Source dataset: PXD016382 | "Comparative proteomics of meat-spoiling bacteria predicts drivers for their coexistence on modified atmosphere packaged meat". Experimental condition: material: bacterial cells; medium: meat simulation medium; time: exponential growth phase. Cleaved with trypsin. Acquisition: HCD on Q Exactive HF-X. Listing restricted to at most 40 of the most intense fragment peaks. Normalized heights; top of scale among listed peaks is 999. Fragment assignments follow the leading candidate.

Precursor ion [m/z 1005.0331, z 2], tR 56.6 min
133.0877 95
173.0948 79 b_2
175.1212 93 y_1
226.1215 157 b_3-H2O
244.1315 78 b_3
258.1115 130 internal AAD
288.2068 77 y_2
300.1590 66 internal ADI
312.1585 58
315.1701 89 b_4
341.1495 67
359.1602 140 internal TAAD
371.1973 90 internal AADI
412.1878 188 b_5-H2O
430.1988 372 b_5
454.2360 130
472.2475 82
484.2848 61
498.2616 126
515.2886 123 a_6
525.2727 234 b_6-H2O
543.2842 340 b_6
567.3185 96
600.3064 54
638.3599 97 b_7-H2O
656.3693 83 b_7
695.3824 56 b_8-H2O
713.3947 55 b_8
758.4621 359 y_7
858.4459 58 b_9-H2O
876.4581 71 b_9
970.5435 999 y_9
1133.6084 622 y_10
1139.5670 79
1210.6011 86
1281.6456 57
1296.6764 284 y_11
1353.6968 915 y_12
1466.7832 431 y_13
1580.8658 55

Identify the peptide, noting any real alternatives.
  ATAADILGYYPDGQATILR (confidence 99%)

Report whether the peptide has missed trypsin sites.
No missed sites.